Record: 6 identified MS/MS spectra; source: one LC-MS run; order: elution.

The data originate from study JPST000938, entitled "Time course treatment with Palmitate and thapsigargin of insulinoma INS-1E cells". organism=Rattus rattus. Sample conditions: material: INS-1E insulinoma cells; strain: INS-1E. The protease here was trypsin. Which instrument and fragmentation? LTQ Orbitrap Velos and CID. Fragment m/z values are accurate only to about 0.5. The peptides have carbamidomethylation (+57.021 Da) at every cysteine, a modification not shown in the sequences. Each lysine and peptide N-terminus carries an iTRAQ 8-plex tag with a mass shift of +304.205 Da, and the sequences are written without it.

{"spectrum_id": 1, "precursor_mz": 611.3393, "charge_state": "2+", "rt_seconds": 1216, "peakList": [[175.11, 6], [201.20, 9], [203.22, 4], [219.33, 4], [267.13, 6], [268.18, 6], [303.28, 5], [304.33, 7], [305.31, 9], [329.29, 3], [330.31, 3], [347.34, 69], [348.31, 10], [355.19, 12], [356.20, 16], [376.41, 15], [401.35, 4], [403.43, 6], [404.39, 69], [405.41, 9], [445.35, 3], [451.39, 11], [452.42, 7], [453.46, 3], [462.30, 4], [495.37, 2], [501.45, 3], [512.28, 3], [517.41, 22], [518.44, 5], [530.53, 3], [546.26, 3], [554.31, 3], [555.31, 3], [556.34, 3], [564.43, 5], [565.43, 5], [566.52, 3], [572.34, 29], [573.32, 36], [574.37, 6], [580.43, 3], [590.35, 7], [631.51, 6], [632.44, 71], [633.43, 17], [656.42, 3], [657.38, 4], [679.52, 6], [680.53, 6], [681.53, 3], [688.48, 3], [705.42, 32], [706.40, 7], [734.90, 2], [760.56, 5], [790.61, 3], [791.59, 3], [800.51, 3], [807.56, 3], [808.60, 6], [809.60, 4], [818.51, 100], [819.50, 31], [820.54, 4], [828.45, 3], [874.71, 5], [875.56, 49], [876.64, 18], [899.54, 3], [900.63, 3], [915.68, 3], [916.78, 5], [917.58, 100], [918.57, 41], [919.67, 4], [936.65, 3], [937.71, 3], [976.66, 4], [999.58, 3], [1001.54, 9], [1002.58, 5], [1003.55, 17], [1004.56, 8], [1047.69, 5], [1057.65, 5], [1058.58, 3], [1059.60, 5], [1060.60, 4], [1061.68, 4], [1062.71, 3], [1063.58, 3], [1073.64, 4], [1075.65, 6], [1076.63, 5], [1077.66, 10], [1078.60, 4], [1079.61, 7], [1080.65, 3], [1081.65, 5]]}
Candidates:
1) VIDQDTAR | very strong
Formula: C44[13C]7H88N15[15N]O18
Monoisotopic mass: 1220.6668 Da
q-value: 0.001
Ions assigned: 347.34 y3 +TAR; 462.30 y4 +D; 590.35 y5 +Q; 705.42 y6 +D; 818.51 y7 +I; 404.39 b1 +V; 517.41 b2 +I; 632.44 b3 +D; 760.56 b4 +Q; 875.56 b5 +D; 976.66 b6 +T; 1047.69 b7 +A; 329.29 y3-H2O; 572.34 y5-H2O; 573.32 y5-NH3; 800.51 y7-H2O; 376.41 a1; 405.41 b1 isotope; 518.44 b2 isotope; 574.37 y5-NH3 isotope; 633.43 b3 isotope; 706.40 y6 isotope; 819.50 y7 isotope; 876.64 b5 isotope

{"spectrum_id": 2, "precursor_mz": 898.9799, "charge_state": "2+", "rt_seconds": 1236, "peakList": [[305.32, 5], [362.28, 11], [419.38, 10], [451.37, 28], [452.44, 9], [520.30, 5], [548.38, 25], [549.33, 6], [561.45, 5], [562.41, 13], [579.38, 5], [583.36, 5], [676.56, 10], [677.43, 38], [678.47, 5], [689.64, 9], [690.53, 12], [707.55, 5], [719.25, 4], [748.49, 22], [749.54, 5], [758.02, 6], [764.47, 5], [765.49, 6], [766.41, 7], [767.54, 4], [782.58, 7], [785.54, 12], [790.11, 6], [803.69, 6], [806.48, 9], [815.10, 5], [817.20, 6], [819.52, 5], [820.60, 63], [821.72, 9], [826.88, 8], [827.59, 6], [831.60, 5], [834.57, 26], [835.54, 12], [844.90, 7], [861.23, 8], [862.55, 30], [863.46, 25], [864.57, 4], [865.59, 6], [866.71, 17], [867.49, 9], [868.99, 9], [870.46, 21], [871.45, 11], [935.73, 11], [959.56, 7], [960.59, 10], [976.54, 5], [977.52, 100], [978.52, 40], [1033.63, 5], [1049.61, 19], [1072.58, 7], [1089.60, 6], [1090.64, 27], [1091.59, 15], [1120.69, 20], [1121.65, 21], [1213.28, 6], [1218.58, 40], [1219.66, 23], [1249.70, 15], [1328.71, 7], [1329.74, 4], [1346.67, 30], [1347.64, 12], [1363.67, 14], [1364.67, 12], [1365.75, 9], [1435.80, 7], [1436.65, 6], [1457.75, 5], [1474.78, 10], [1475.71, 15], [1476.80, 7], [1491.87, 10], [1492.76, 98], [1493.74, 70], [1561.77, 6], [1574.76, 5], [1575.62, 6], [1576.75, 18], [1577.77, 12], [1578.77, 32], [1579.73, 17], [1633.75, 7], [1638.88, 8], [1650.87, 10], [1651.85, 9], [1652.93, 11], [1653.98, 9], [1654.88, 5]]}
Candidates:
1) GGEEANDLQQK | very strong
Formula: C61[13C]14H125N21[15N]2O27
Monoisotopic mass: 1795.9526 Da
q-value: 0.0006
Ions assigned: 451.37 y1 +K; 579.38 y2 +Q; 707.55 y3 +Q; 820.60 y4 +L; 935.73 y5 +D; 1049.61 y6 +N; 1120.69 y7 +A; 1249.70 y8 +E; 1435.80 y10 +GE; 362.28 b1 +G; 419.38 b2 +G; 548.38 b3 +E; 677.43 b4 +E; 748.49 b5 +A; 862.55 b6 +N; 977.52 b7 +D; 1090.64 b8 +L; 1218.58 b9 +Q; 1346.67 b10 +Q; 561.45 y2-H2O; 562.41 y2-NH3; 959.56 b7-H2O; 1072.58 b8-H2O; 1328.71 b10-H2O; 520.30 a3; 452.44 y1 isotope; 549.33 b3 isotope; 678.47 b4 isotope; 749.54 b5 isotope; 821.72 y4 isotope; 978.52 b7 isotope; 1091.59 b8 isotope; 1219.66 b9 isotope; 1347.64 b10 isotope; 1436.65 y10 isotope

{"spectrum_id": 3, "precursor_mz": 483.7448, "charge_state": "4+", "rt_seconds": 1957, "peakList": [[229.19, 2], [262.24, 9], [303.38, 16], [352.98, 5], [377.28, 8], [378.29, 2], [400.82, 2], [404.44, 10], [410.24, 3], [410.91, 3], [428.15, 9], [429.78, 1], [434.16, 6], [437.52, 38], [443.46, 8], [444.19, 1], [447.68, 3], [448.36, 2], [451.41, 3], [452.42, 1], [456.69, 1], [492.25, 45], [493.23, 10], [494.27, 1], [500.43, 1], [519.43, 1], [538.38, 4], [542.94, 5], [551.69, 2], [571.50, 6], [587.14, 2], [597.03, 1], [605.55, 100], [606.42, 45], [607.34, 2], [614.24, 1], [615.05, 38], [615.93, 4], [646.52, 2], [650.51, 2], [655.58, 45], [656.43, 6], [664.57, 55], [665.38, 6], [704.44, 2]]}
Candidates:
1) TLHSDPEGSVIDDSR | very strong
Formula: C73[13C]7H130N23[15N]O31
Monoisotopic mass: 1930.9539 Da
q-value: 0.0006
Ions assigned: 262.24 y2 +SR; 377.28 y3 +D; 492.25 y4 +D; 605.55 y5 +I; 303.38 y5++; 542.94 b7++; 571.50 b8++ +G; 615.05 b9++ +S; 664.57 b10++ +V; 655.58 b10-H2O++; 493.23 y4 isotope; 606.42 y5 isotope

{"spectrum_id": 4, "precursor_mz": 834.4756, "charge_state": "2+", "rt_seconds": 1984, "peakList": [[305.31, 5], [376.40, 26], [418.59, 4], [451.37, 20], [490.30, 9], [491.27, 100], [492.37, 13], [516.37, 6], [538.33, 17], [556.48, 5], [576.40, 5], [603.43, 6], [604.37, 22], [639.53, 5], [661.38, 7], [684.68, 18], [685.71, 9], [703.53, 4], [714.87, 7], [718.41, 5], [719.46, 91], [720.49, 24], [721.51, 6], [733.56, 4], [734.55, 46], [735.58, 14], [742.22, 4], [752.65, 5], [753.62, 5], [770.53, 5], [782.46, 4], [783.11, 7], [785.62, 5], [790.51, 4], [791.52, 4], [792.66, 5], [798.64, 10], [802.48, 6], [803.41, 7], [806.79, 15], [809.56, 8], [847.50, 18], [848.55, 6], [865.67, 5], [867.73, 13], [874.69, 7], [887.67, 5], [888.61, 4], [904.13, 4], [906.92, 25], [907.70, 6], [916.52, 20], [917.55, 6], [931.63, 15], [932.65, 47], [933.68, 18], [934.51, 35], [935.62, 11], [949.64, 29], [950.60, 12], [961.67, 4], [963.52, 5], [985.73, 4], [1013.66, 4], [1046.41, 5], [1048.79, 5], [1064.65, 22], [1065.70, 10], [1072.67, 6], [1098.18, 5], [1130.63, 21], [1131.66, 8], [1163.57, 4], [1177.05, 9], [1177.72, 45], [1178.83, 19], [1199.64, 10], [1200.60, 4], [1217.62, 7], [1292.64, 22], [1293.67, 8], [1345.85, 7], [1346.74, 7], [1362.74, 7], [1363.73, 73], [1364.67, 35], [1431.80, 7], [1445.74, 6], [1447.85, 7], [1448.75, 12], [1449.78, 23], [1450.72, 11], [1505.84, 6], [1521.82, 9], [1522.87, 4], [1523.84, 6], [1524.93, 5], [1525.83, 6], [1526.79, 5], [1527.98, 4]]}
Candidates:
1) ADIDQSPVSK | very strong
Formula: C58[13C]14H122N18[15N]2O24
Monoisotopic mass: 1666.9351 Da
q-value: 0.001
Ions assigned: 451.37 y1 +K; 538.33 y2 +S; 734.55 y4 +PV; 949.64 y6 +QS; 1064.65 y7 +D; 1177.72 y8 +I; 1292.64 y9 +D; 376.40 b1 +A; 491.27 b2 +D; 604.37 b3 +I; 719.46 b4 +D; 847.50 b5 +Q; 934.51 b6 +S; 1130.63 b8 +PV; 1217.62 b9 +S; 931.63 y6-H2O; 916.52 b6-H2O; 1013.66 b7-H2O; 1199.64 b9-H2O; 576.40 a3; 492.37 b2 isotope; 720.49 b4 isotope; 735.58 y4 isotope; 848.55 b5 isotope; 935.62 b6 isotope; 950.60 y6 isotope; 1065.70 y7 isotope; 1131.66 b8 isotope; 1178.83 y8 isotope; 1293.67 y9 isotope

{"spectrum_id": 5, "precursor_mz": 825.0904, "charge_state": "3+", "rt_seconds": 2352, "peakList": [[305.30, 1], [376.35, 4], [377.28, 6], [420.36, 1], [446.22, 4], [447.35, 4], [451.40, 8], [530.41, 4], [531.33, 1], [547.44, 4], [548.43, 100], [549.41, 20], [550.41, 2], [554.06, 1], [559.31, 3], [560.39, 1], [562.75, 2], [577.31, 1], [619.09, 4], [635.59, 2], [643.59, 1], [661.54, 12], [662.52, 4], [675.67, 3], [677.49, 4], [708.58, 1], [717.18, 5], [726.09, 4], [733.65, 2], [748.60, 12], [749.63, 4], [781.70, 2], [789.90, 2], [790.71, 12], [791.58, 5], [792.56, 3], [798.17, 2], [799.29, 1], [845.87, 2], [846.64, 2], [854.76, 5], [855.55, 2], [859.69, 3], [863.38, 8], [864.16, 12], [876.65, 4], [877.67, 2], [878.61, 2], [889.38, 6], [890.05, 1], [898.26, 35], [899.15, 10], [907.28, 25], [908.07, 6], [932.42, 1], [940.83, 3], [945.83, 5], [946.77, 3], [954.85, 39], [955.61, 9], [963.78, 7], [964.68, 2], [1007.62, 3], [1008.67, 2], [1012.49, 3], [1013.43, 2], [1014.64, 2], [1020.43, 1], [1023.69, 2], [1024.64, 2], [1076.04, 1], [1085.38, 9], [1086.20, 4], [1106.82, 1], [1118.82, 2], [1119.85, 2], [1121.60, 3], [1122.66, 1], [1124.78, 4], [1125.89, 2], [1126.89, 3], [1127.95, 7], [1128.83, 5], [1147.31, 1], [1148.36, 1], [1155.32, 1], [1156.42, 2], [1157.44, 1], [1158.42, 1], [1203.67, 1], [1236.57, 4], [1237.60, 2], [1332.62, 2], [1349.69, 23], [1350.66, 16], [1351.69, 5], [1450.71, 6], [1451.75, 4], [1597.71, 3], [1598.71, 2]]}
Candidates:
1) AATENSENDITM(ox)QSLPK | very strong
Formula: C89[13C]14H173N27[15N]2O38S
Monoisotopic mass: 2472.2627 Da
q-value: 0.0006
Ions assigned: 451.40 y1 +K; 661.54 y3 +LP; 748.60 y4 +S; 876.65 y5 +Q; 1124.78 y7 +TM(ox); 376.35 b1 +A; 447.35 b2 +A; 677.49 b4 +TE; 878.61 b6 +NS; 1007.62 b7 +E; 1121.60 b8 +N; 1236.57 b9 +D; 1349.69 b10 +I; 1450.71 b11 +T; 1597.71 b12 +M(ox); 863.38 b13++ +Q; 907.28 b14++ +S; 859.69 y5-NH3; 790.71 b12-H2O++; 898.26 b14-H2O++; 548.43 y2 or b3; 954.85 b15-H2O++ or y14-H2O++; 662.52 y3 isotope; 749.63 y4 isotope; 877.67 y5 isotope; 1008.67 b7 isotope; 1122.66 b8 isotope; 1125.89 y7 isotope; 1237.60 b9 isotope; 1350.66 b10 isotope; 1451.75 b11 isotope; 1598.71 b12 isotope

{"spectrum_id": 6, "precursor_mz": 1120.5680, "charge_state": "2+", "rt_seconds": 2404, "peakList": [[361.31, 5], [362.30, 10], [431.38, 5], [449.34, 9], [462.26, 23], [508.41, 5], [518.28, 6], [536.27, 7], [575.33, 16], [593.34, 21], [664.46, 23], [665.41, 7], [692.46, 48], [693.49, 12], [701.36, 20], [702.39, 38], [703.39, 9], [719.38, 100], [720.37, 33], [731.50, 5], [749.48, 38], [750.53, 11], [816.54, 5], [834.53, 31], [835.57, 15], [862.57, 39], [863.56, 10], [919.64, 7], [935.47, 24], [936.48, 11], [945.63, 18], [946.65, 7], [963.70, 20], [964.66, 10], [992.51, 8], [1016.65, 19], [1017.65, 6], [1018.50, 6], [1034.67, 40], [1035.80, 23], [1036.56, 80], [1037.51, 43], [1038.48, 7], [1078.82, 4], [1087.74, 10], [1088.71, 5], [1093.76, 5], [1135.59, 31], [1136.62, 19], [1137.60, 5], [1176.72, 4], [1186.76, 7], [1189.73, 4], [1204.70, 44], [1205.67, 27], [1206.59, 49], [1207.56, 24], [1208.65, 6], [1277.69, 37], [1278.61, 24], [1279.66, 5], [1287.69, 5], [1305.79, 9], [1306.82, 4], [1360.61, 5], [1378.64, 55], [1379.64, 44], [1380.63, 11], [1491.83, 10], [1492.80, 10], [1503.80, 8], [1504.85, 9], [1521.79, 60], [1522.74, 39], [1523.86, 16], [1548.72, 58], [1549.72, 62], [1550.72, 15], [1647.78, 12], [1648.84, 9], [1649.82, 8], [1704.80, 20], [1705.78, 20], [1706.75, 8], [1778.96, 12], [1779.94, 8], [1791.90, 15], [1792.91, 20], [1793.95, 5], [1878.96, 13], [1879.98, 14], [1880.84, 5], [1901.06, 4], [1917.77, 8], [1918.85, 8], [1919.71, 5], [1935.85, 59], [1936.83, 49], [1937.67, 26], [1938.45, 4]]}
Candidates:
1) GSSGVGLTAAVTTDQETGER | very strong
Formula: C84[13C]7H154N27[15N]O37
Monoisotopic mass: 2239.1235 Da
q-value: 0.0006
Ions assigned: 361.31 y3 +GER; 462.26 y4 +T; 719.38 y6 +QE; 935.47 y8 +TD; 1036.56 y9 +T; 1135.59 y10 +V; 1206.59 y11 +A; 1277.69 y12 +A; 1378.64 y13 +T; 1491.83 y14 +L; 1548.72 y15 +G; 1647.78 y16 +V; 1704.80 y17 +G; 1791.90 y18 +S; 1878.96 y19 +S; 362.30 b1 +G; 449.34 b2 +S; 536.27 b3 +S; 593.34 b4 +G; 692.46 b5 +V; 749.48 b6 +G; 862.57 b7 +L; 963.70 b8 +T; 1034.67 b9 +A; 1204.70 b11 +AV; 1305.79 b12 +T; 1521.79 b14 +TD; 1778.96 b16 +QE; 701.36 y6-H2O; 702.39 y6-NH3; 1189.73 y11-NH3; 1360.61 y13-H2O; 431.38 b2-H2O; 518.28 b3-H2O; 575.33 b4-H2O; 731.50 b6-H2O; 945.63 b8-H2O; 1016.65 b9-H2O; 1087.74 b10-H2O; 1186.76 b11-H2O; 1287.69 b12-H2O; 1503.80 b14-H2O; 508.41 a3; 664.46 a5; 1176.72 a11; 834.53 y7 or a7; 693.49 b5 isotope; 703.39 y6-NH3 isotope; 720.37 y6 isotope; 750.53 b6 isotope; 863.56 b7 isotope; 936.48 y8 isotope; 946.65 b8-H2O isotope; 964.66 b8 isotope; 1035.80 b9 isotope; 1037.51 y9 isotope; 1088.71 b10-H2O isotope; 1136.62 y10 isotope; 1205.67 b11 isotope; 1207.56 y11 isotope; 1278.61 y12 isotope; 1306.82 b12 isotope; 1379.64 y13 isotope; 1492.80 y14 isotope; 1522.74 b14 isotope; 1549.72 y15 isotope; 1648.84 y16 isotope; 1705.78 y17 isotope; 1779.94 b16 isotope; 1792.91 y18 isotope